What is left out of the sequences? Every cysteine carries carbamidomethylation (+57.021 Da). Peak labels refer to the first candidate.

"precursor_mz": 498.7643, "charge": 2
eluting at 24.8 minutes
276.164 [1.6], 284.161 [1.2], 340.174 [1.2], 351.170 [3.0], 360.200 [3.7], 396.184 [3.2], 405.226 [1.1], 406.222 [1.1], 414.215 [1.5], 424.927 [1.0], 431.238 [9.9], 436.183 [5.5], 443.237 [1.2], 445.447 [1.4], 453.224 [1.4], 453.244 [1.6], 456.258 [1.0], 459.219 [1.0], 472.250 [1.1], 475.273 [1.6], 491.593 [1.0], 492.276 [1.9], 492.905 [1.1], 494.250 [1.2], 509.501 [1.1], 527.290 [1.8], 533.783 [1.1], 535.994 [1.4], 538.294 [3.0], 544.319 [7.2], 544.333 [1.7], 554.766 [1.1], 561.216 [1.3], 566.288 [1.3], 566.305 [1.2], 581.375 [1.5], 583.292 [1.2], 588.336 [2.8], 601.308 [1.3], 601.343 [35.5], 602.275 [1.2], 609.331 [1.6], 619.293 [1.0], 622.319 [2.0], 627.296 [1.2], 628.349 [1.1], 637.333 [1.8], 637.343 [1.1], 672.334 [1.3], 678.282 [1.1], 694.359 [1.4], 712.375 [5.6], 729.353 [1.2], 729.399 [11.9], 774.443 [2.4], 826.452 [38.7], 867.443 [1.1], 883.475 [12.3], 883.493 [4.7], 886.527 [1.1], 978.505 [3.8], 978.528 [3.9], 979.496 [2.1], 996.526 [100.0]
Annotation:
ion	m/z
y6	712.375
y6-H2O	694.359
Best candidate: LGNTFAM(ox)VK
Certainty: 60%
Measured neutral mass: 995.514 Da

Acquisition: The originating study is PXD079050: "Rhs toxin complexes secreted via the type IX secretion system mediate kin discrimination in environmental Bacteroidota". The sample is from Chryseobacterium nematophagum. Recorded for this sample: material: culture supernatant (secreted proteins); time: overnight culture; extract: TCA precipitation. Digestion protease: trypsin. The data come from timsTOF HT.